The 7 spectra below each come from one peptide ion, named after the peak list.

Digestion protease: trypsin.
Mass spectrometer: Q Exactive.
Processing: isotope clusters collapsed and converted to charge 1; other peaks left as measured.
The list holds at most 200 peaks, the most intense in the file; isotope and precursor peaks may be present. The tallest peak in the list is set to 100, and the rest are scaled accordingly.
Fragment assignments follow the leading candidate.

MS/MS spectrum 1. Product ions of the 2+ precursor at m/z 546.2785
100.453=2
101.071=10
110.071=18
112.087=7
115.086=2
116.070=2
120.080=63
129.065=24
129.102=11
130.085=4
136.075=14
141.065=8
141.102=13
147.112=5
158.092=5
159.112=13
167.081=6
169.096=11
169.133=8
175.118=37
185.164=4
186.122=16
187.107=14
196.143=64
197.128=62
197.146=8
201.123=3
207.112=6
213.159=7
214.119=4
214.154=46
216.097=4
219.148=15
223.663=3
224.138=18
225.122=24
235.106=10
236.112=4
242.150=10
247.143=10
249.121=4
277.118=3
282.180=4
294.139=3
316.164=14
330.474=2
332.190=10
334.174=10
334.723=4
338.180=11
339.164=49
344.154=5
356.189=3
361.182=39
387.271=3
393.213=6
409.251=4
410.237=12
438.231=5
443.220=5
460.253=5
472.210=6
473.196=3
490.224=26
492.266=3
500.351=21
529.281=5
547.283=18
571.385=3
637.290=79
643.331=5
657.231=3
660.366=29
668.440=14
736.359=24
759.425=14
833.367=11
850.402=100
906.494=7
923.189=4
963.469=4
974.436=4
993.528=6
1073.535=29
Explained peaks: y1+ at 175.12, y3+ at 361.18, y4+ at 490.22, y5+ at 637.29, y6+ at 736.36, y7+ at 850.40, b2+ at 242.15, b3+ at 356.19, y1-NH3+ at 158.09, y3-NH3+ at 344.15, y4-H2O+ at 472.21, y4-NH3+ at 473.20, y7-NH3+ at 833.37, b2-H2O+ at 224.14, b2-NH3+ at 225.12, b3-H2O+ at 338.18, b3-NH3+ at 339.16, b4-NH3+ at 438.23, a1+ at 101.07, a2+ at 214.15, NV-CO internal at 186.12, NV internal at 214.12, VF-CO internal at 219.15, VF internal at 247.14, FE-CO internal at 249.12, FE internal at 277.12, immonium R-NH3 at 112.09, immonium F at 120.08
Likeliest peptide: QINVFEGER 0.99
Precursor mass error: +1.6 ppm
Share of listed intensity explained: 52%
Measured neutral mass: 1090.542 Da

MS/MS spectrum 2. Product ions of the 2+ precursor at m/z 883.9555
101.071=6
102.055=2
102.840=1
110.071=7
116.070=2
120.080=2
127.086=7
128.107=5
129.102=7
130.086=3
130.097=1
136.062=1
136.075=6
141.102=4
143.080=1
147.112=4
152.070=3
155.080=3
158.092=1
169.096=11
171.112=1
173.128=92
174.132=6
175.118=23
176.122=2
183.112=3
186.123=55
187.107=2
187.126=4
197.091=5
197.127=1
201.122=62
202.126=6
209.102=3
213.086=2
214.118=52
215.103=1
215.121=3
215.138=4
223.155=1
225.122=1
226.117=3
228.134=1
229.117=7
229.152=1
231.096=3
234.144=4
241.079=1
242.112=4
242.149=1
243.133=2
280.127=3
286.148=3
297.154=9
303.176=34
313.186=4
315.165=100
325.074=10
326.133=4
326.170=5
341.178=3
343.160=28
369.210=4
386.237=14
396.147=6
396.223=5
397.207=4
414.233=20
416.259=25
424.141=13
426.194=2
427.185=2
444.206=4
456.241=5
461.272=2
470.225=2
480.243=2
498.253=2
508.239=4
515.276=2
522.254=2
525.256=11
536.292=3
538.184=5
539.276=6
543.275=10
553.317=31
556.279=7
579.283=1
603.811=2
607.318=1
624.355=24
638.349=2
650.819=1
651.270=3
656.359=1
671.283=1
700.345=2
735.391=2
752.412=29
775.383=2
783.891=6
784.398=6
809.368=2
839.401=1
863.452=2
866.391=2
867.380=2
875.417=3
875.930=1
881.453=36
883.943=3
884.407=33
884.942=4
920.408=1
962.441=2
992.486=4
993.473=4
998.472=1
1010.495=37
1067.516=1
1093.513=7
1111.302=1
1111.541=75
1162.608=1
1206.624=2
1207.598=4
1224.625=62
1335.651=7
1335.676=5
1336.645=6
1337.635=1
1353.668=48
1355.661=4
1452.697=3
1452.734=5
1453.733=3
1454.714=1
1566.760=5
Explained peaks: y1+ at 175.12, y2+ at 303.18, y3+ at 416.26, y4+ at 553.32, y5+ at 624.36, y6+ at 752.41, y7+ at 881.45, y8+ at 1010.50, y9+ at 1111.54, y9++ at 556.28, y10+ at 1224.63, y11+ at 1353.67, y12+ at 1452.73, y13++ at 783.89, b2+ at 201.12, b3+ at 315.17, b4+ at 414.23, b5+ at 543.28, b6+ at 656.36, y1-NH3+ at 158.09, y2-NH3+ at 286.15, y4-NH3+ at 536.29, y6-NH3+ at 735.39, y7-H2O+ at 863.45, y8-H2O+ at 992.49, y8-NH3+ at 993.47, y10-H2O+ at 1206.62, y10-NH3+ at 1207.60, y10-H2O++ at 603.81, y11-H2O+ at 1335.65, y13-NH3++ at 775.38, b2-H2O+ at 183.11, b3-H2O+ at 297.15, b4-H2O+ at 396.22, b4-NH3+ at 397.21, b6-H2O+ at 638.35, b9-NH3+ at 998.47, a2+ at 173.13, a4+ at 386.24, a5+ at 515.28, VN-CO internal at 186.12, LT-H2O internal at 197.13, AH internal at 209.10, TE-H2O internal at 213.09, VN internal at 214.12, LT internal at 215.14, EL-H2O internal at 225.12, VE internal at 229.12, TE internal at 231.10, IQ internal at 242.15, EL internal at 243.13, VNV internal at 313.19, NVE internal at 343.16, NVEL internal at 456.24, immonium Q at 101.07, immonium E at 102.06, immonium H at 110.07, a2+ M+1 at 174.13, y1+ M+1 at 176.12, VN-CO internal M+1 at 187.13, b2+ M+1 at 202.13, VN internal M+1 at 215.12, y13++ M+1 at 784.40, y11-H2O+ M+1 at 1336.65, y12+ M+1 at 1453.73
Likeliest peptide: TVNVELTEEQAHIQR 0.99
Precursor mass error: +0.3 ppm
Share of listed intensity explained: 79%
Measured neutral mass: 1765.896 Da

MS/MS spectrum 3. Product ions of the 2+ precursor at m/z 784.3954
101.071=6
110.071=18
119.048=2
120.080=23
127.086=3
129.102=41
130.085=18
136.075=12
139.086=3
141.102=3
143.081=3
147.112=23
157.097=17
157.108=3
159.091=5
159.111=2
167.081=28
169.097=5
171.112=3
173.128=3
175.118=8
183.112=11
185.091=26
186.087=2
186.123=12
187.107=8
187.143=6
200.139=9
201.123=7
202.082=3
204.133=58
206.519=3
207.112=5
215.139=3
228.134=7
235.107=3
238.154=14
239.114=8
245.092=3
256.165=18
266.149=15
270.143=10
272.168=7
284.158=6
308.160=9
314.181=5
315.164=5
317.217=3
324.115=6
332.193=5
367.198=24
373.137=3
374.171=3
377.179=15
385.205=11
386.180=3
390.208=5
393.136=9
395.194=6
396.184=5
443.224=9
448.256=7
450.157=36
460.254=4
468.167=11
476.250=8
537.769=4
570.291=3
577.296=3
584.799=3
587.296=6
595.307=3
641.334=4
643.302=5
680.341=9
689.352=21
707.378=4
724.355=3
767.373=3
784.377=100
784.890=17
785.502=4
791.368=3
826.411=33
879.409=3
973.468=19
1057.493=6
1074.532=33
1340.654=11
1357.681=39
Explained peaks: y1+ at 147.11, y2+ at 204.13, y3+ at 332.19, y4+ at 460.25, y6+ at 689.35, y7+ at 826.41, y8+ at 973.47, y9+ at 1074.53, y9++ at 537.77, y10++ at 587.30, y12+ at 1357.68, b3+ at 308.16, b4+ at 395.19, b6+ at 595.31, y1-H2O+ at 129.10, y1-NH3+ at 130.09, y2-H2O+ at 186.12, y2-NH3+ at 187.11, y3-H2O+ at 314.18, y3-NH3+ at 315.16, y4-NH3+ at 443.22, y9-NH3+ at 1057.49, y12-NH3+ at 1340.65, b4-H2O+ at 377.18, b5-H2O+ at 476.25, b6-H2O+ at 577.30, b7-H2O+ at 724.36, a2+ at 183.11, a4+ at 367.20, PS-CO internal at 157.10, PS-H2O internal at 167.08, VT-CO internal at 173.13, PS internal at 185.09, QG internal at 186.09, VT internal at 201.12, HT internal at 239.11, VPS-H2O internal at 266.15, VPS internal at 284.16, PSVT internal at 385.21, TFH internal at 386.18, immonium Q at 101.07, immonium H at 110.07, immonium F at 120.08
Likeliest peptide: (pyro)-QVPSVTFHTQQQGK 0.99
Precursor mass error: -1.8 ppm
Share of listed intensity explained: 61%
Measured neutral mass: 1566.776 Da

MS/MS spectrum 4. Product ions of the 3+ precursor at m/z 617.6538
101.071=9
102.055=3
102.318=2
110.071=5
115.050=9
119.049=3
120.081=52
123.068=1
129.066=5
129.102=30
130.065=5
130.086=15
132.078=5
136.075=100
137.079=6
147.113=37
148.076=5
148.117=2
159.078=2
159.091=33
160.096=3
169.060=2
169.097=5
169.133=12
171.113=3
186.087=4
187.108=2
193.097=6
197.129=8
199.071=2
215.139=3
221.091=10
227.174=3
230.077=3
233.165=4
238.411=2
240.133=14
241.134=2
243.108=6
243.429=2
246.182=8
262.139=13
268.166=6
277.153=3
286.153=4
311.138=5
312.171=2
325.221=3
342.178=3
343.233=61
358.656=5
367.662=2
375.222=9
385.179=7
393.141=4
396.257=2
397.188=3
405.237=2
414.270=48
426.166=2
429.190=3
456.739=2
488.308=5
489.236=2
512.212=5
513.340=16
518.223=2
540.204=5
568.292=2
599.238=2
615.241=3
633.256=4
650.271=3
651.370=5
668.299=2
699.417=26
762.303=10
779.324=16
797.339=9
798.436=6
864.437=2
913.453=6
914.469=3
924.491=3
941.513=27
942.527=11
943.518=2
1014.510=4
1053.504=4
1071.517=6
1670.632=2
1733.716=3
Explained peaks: y1+ at 147.11, y2+ at 246.18, y3+ at 343.23, y4+ at 414.27, y5+ at 513.34, y6+ at 699.42, y9+ at 941.51, b5+ at 650.27, b6+ at 797.34, y1-H2O+ at 129.10, y1-NH3+ at 130.09, y3-H2O+ at 325.22, y4-H2O+ at 396.26, y9-NH3+ at 924.49, b2-H2O+ at 240.13, b4-H2O+ at 518.22, b5-NH3+ at 633.26, b6-H2O+ at 779.32, a1+ at 102.06, GG internal at 115.05, AP internal at 169.10, PV-CO internal at 169.13, IG internal at 171.11, GQ internal at 186.09, PV internal at 197.13, DN internal at 230.08, GGQ internal at 243.11, VAP internal at 268.17, WV internal at 286.15, YDN internal at 393.14, GGQW internal at 429.19, YDNF internal at 540.20, immonium Q at 101.07, immonium F at 120.08, immonium Y at 136.08, immonium W at 159.09, immonium Y M+1 at 137.08, y1+ M+1 at 148.12, immonium W M+1 at 160.10
Likeliest peptide: EKYDNFIGGQWVAPVK 0.99
Precursor mass error: +1.8 ppm
Share of listed intensity explained: 74%
Measured neutral mass: 1849.940 Da

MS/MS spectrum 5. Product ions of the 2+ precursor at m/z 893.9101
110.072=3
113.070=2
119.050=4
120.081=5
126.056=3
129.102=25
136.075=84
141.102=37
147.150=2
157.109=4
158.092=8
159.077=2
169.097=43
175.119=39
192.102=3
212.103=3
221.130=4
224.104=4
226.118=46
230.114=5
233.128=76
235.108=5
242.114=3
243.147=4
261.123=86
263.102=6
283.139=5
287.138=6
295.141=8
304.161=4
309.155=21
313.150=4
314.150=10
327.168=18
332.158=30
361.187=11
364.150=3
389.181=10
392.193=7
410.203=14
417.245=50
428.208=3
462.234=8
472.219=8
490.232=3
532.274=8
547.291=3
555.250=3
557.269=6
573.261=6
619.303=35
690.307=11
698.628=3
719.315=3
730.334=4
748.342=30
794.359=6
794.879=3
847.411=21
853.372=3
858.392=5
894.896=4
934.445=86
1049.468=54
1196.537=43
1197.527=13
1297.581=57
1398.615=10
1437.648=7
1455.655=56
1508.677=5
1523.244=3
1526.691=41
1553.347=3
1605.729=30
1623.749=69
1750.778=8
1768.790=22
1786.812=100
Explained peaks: y1+ at 175.12, y2+ at 304.16, y3+ at 417.25, y4+ at 532.27, y5+ at 619.30, y6+ at 748.34, y7+ at 847.41, y8+ at 934.45, y9+ at 1049.47, y10+ at 1196.54, y11+ at 1297.58, y13+ at 1455.66, y14+ at 1526.69, y15+ at 1623.75, b2+ at 261.12, b3+ at 332.16, b4+ at 389.18, b5+ at 490.23, b8+ at 853.37, y1-H2O+ at 157.11, y1-NH3+ at 158.09, y2-NH3+ at 287.14, y6-H2O+ at 730.33, y13-H2O+ at 1437.65, y14-H2O+ at 1508.68, y15-H2O+ at 1605.73, b3-H2O+ at 314.15, b5-H2O+ at 472.22, b6-H2O+ at 573.26, a2+ at 233.13, a4+ at 361.19, a5+ at 462.23, precursor+ at 1786.81, PA-CO internal at 141.10, GT internal at 159.08, PA internal at 169.10, AGT-H2O internal at 212.10, PAG internal at 226.12, AGT internal at 230.11, FD-CO internal at 235.11, FD internal at 263.10, PAGT internal at 327.17, TFD internal at 364.15, immonium F at 120.08, immonium Y at 136.08
Likeliest peptide: YPAGTTFDSVESDLER 0.99
Precursor mass error: -0.0 ppm
Share of listed intensity explained: 85%
Measured neutral mass: 1785.806 Da

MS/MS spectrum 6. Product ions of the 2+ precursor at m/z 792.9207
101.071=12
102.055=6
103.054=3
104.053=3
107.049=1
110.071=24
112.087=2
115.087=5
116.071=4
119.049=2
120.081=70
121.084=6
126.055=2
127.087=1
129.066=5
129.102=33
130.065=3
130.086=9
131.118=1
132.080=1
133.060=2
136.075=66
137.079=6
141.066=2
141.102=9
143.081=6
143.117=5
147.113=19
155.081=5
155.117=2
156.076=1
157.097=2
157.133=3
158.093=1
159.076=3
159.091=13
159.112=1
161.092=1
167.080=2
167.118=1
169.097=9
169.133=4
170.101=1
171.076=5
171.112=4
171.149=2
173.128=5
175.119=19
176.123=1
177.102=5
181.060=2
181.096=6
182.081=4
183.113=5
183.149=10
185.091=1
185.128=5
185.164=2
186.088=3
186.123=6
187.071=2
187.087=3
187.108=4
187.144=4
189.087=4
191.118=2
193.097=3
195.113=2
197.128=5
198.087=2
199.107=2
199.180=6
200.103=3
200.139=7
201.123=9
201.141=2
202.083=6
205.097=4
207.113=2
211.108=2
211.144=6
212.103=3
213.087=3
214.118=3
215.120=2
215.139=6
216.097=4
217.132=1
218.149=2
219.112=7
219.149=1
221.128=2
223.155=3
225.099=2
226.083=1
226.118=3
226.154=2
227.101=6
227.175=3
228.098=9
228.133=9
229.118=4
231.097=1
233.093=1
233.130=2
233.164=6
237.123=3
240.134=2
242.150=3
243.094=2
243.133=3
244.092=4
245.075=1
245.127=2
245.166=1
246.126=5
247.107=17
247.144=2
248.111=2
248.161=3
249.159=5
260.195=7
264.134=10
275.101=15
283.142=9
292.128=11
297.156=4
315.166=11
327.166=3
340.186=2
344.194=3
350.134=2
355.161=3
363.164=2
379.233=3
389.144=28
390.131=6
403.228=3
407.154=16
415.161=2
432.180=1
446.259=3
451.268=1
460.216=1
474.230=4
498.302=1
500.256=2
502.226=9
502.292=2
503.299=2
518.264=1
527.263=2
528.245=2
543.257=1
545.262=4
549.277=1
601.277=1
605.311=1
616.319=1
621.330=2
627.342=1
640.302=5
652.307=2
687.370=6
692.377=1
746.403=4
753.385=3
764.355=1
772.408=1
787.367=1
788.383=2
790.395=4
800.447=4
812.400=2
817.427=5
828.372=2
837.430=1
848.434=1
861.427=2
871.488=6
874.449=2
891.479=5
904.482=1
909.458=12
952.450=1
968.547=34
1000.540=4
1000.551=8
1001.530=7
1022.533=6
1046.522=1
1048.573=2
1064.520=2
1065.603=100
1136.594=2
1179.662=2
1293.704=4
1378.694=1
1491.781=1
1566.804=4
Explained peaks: y1+ at 175.12, y3+ at 403.23, y4+ at 502.29, y6+ at 687.37, y7+ at 800.45, y8+ at 871.49, y9+ at 968.55, y10+ at 1065.60, y12+ at 1293.70, b2+ at 292.13, b3+ at 407.15, y1-NH3+ at 158.09, y10-NH3+ at 1048.57, b2-NH3+ at 275.10, b3-H2O+ at 389.14, b3-NH3+ at 390.13, b4-H2O+ at 502.23, a1+ at 101.07, a2+ at 264.13, LPPA internal at 379.23, immonium R-NH3 at 112.09, immonium Y at 136.08, immonium Y M+1 at 137.08, y1+ M+1 at 176.12
Likeliest peptide: QYDLPPALANVIDR 0.99
Precursor mass error: -2.5 ppm
Share of listed intensity explained: 33%
Measured neutral mass: 1583.827 Da

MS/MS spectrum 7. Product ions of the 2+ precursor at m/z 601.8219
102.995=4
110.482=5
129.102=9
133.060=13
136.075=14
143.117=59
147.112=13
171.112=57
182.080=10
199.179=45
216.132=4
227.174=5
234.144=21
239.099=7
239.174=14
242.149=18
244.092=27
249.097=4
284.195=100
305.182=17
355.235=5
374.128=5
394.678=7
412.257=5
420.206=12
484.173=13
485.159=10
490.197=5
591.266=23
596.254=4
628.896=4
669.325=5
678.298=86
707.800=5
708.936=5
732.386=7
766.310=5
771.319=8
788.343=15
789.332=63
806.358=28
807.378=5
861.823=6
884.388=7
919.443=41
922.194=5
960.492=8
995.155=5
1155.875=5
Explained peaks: y1+ at 147.11, y2+ at 234.14, y3+ at 305.18, y4+ at 420.21, y6+ at 591.27, y7+ at 678.30, y8+ at 806.36, y9+ at 919.44, b2+ at 171.11, b3+ at 284.20, y1-H2O+ at 129.10, y2-H2O+ at 216.13, y8-H2O+ at 788.34, y8-NH3+ at 789.33, y8-H2O++ at 394.68, a2+ at 143.12, II-CO internal at 199.18, II internal at 227.17, IQ internal at 242.15, IIQ internal at 355.24, SGND internal at 374.13
Likeliest peptide: GIIIQSGNDASK 0.99
Precursor mass error: -0.8 ppm
Share of listed intensity explained: 75%
Measured neutral mass: 1201.629 Da